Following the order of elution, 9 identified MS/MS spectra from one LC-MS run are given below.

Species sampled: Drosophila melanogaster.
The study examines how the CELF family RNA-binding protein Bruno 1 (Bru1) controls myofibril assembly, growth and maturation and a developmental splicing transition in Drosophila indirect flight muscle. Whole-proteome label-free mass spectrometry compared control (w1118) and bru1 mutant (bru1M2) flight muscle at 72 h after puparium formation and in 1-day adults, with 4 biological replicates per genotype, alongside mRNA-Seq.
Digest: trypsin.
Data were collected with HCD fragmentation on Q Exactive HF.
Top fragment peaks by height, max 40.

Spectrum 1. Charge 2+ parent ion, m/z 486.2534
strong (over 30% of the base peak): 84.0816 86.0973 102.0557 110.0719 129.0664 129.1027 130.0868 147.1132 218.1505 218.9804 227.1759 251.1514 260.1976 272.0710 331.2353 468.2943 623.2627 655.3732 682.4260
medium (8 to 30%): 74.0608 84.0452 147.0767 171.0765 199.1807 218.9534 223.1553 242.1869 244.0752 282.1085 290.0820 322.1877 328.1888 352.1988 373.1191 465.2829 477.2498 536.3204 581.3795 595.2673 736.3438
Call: EC[Carbamidomethyl]TIHLAK 0.99
Protein match: Large ribosomal subunit protein eL31 (RpL31, Q9V597) | Position in protein: 21-28
Peaks accounted for: 74.0608 = imm T, 84.0452 = imm E-18, 84.0816 = imm K-17, 86.0973 = imm L/I, 102.0557 = a1, 110.0719 = imm H, 129.1027 = y1-18, 130.0868 = y1-17, 147.1132 = y1, 218.1505 = y2, 223.1553 = int(IH-28), 251.1514 = int(IH), 272.0710 = b2-18, 290.0820 = b2, 322.1877 = int(HLA), 331.2353 = y3, 352.1988 = int(TIH), 373.1191 = b3-18, 465.2829 = int(TIHL), 468.2943 = y4, 477.2498 = precursor-18(2+), 581.3795 = y5, 623.2627 = b5-18, 682.4260 = y6, 736.3438 = b6-18

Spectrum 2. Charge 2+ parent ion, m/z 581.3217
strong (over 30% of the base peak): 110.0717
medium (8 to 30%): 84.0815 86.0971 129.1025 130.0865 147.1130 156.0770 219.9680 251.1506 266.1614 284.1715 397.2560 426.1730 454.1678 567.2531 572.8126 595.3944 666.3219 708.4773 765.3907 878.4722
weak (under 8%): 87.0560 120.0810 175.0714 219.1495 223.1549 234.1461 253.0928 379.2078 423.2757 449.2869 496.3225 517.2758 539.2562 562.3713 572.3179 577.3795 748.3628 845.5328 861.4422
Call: DSNHIVVLHK 0.99
Protein match: carnitine O-palmitoyltransferase (whd, Q9V3K9) | Position in protein: 329-338
Peaks accounted for: 84.0815 = imm K-17, 86.0971 = imm L/I, 87.0560 = imm N, 110.0717 = imm H, 129.1025 = y1-18, 130.0865 = y1-17, 147.1130 = y1, 175.0714 = a2, 223.1549 = int(HI-28), 251.1506 = int(HI), 266.1614 = y2-18, 284.1715 = y2, 397.2560 = y3, 423.2757 = y7(2+), 426.1730 = a4, 449.2869 = int(HIVV), 454.1678 = b4, 496.3225 = y4, 539.2562 = a5, 567.2531 = b5, 572.3179 = precursor-18(2+), 572.8126 = precursor-17(2+), 595.3944 = y5, 666.3219 = b6, 708.4773 = y6, 748.3628 = b7-17, 765.3907 = b7, 845.5328 = y7, 861.4422 = b8-17, 878.4722 = b8

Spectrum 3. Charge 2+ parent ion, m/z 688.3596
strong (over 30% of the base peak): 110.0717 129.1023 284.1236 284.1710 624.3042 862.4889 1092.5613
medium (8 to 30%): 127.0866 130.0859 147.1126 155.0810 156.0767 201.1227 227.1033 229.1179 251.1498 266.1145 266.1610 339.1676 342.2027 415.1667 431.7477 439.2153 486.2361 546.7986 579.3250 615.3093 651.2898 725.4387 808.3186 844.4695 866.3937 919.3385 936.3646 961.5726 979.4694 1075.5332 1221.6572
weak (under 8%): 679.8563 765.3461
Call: GPEMVHNTLLHK 0.99
Protein match: Large ribosomal subunit protein uL16m (mRpL16, O46082) | Position in protein: 86-97
Peaks accounted for: 110.0717 = imm H, 127.0866 = a2, 129.1023 = y1-18, 130.0859 = y1-17, 147.1126 = y1, 155.0810 = b2, 227.1033 = int(PE), 251.1498 = int(LH), 266.1145 = b3-18, 266.1610 = y2-18, 284.1236 = b3, 284.1710 = y2, 415.1667 = b4, 431.7477 = y7(2+), 546.7986 = y9(2+), 615.3093 = b11(2+), 651.2898 = b6, 679.8563 = precursor-17(2+), 725.4387 = y6, 765.3461 = b7, 844.4695 = y7-18, 862.4889 = y7, 866.3937 = b8, 961.5726 = y8, 979.4694 = b9, 1075.5332 = b10-17, 1092.5613 = b10, 1221.6572 = y10

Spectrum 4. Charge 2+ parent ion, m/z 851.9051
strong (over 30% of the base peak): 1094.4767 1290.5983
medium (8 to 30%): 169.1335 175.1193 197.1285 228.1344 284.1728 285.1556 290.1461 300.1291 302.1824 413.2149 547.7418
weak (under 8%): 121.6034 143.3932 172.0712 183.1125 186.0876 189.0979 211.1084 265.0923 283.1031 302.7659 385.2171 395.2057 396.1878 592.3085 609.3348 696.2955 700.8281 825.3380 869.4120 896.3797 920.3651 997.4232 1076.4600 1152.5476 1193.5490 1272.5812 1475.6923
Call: INGQPVPTAEYQDDR 0.99
Protein match: Bent, isoform F (bt, D1YSG0) | Position in protein: 6111-6125
Peaks accounted for: 169.1335 = int(PV-28), 172.0712 = int(NG), 175.1193 = y1, 186.0876 = int(GQ), 197.1285 = int(PV), 211.1084 = b2-17, 228.1344 = b2, 285.1556 = b3, 290.1461 = y2, 300.1291 = int(NGQ), 385.2171 = a4, 395.2057 = b4-18, 396.1878 = b4-17, 413.2149 = b4, 547.7418 = y9(2+), 592.3085 = b6-17, 609.3348 = b6, 696.2955 = y5, 700.8281 = y12-18(2+), 825.3380 = y6, 896.3797 = y7, 997.4232 = y8, 1076.4600 = y9-18, 1094.4767 = y9, 1193.5490 = y10, 1272.5812 = y11-18, 1290.5983 = y11

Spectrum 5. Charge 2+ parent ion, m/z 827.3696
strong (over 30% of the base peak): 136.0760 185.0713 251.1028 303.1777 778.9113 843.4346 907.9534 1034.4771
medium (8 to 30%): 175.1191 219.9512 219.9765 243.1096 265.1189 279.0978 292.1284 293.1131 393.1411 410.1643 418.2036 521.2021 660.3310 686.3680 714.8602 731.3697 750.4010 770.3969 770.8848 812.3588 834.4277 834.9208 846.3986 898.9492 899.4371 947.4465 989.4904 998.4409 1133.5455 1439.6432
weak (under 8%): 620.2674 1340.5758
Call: DYNQVSTDAEIDQR 0.99
Protein match: RH47216p (CG10220, A1Z9W2) | Position in protein: 232-245
Peaks accounted for: 136.0760 = imm Y, 175.1191 = y1, 243.1096 = int(NQ), 251.1028 = a2, 279.0978 = b2, 303.1777 = y2, 393.1411 = b3, 418.2036 = y3, 521.2021 = b4, 620.2674 = b5, 660.3310 = y5, 731.3697 = y6, 846.3986 = y7, 947.4465 = y8, 1034.4771 = y9, 1133.5455 = y10

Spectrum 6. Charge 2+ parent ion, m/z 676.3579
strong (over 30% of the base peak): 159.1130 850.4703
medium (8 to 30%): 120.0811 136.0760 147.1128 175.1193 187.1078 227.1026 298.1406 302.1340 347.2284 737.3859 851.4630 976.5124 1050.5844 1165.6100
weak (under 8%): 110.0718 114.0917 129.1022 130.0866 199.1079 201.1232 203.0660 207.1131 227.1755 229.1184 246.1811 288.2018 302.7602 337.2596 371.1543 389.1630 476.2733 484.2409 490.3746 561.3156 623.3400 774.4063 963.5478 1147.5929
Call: SVDSLLNFETVK 0.99
Protein match: ATP-binding cassette sub-family B member 6 (Hmt-1, Q9VF20) | Position in protein: 438-449
Peaks accounted for: 120.0811 = imm F, 129.1022 = y1-18, 130.0866 = y1-17, 147.1128 = y1, 159.1130 = a2, 187.1078 = b2, 201.1232 = int(SL), 203.0660 = int(DS), 227.1755 = int(LL), 246.1811 = y2, 302.1340 = b3, 347.2284 = y3, 371.1543 = b4-18, 389.1630 = b4, 476.2733 = y4, 484.2409 = b5-18, 623.3400 = y5, 737.3859 = y6, 850.4703 = y7, 963.5478 = y8, 1050.5844 = y9, 1147.5929 = y10-18, 1165.6100 = y10

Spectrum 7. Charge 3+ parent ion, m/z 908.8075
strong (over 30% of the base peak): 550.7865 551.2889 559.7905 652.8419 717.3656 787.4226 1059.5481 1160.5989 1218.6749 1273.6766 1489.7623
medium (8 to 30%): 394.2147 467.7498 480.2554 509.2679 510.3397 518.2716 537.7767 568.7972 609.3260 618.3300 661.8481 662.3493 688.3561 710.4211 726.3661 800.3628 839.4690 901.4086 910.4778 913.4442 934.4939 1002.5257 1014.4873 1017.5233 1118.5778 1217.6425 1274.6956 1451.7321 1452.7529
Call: GATHLAHVFTTVSEITGYEAEHLLK 0.99
Protein match: Glycogen [starch] synthase (Glys, Q9VFC8) | Position in protein: 278-302
Peaks accounted for: 394.2147 = b8(2+), 467.7498 = b9(2+), 480.2554 = b5, 509.2679 = b10-18(2+), 510.3397 = y4, 518.2716 = b10(2+), 551.2889 = b6, 559.7905 = b11-18(2+), 568.7972 = b11(2+), 609.3260 = b12-18(2+), 618.3300 = b12(2+), 652.8419 = b13-18(2+), 661.8481 = b13(2+), 662.3493 = b13(2+) M+1, 688.3561 = b7, 710.4211 = y6, 717.3656 = b14-18(2+), 726.3661 = b14(2+), 787.4226 = b8, 839.4690 = y7, 934.4939 = b9, 1002.5257 = y8, 1017.5233 = b10-18, 1059.5481 = y9, 1118.5778 = b11-18, 1160.5989 = y10, 1217.6425 = b12-18, 1273.6766 = y11, 1451.7321 = b14, 1489.7623 = y13

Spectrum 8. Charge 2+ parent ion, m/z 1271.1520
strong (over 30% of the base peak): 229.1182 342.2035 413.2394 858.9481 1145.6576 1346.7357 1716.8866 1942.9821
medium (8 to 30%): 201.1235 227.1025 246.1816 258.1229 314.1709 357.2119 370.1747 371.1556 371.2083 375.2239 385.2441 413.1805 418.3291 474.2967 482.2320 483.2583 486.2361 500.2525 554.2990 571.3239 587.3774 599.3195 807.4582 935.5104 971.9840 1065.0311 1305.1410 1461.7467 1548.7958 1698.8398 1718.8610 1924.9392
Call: VELAWPEPASDGGSPIQGYIVEVK 0.99
Protein match: Bent, isoform F (bt, D1YSG0) | Position in protein: 4600-4623
Peaks accounted for: 201.1235 = a2, 227.1025 = int(PE), 229.1182 = b2, 246.1816 = y2, 258.1229 = int(AW), 314.1709 = int(ELA), 342.2035 = b3, 357.2119 = y3-18, 371.1556 = int(PASD), 371.2083 = int(LAW), 375.2239 = y3, 385.2441 = a4, 413.1805 = int(WPE), 413.2394 = b4, 474.2967 = y4, 500.2525 = int(ELAW), 571.3239 = a5, 587.3774 = y5, 599.3195 = b5, 807.4582 = y7, 858.9481 = y17(2+), 935.5104 = y8, 971.9840 = y19(2+), 1065.0311 = y20(2+), 1145.6576 = y10, 1346.7357 = y13, 1461.7467 = y14, 1548.7958 = y15, 1716.8866 = y17, 1942.9821 = y19

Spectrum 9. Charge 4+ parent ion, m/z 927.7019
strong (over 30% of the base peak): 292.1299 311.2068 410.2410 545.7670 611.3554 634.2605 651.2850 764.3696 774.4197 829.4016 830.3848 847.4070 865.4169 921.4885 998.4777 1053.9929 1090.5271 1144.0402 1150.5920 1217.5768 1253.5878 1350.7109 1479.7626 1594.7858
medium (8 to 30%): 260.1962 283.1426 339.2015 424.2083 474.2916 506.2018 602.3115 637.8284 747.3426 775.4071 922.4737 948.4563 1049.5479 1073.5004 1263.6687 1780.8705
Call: QHQEQLTPAGLAFYQTNWDESLTQFYHDVLK 0.99
Protein match: Large ribosomal subunit protein mL38 (mRpL38, Q9VY48) | Position in protein: 292-322
Peaks accounted for: 260.1962 = y2, 292.1299 = int(YQ), 339.2015 = int(PAGL), 410.2410 = int(PAGLA), 424.2083 = b7-18(2+), 474.2916 = y4, 506.2018 = b4-17, 545.7670 = b10(2+), 602.3115 = b11(2+), 611.3554 = y5, 634.2605 = b5-17, 637.8284 = b12(2+), 651.2850 = b5, 747.3426 = b6-17, 764.3696 = b6, 774.4197 = y6, 847.4070 = b7-18, 865.4169 = b7, 921.4885 = y7, 948.4563 = y24(3+), 998.4777 = y16(2+), 1049.5479 = y8, 1053.9929 = y17-17(2+), 1073.5004 = b10-17, 1090.5271 = b10, 1144.0402 = y18(2+), 1150.5920 = y9, 1217.5768 = y19(2+), 1263.6687 = y10, 1350.7109 = y11, 1479.7626 = y12, 1594.7858 = y13, 1780.8705 = y14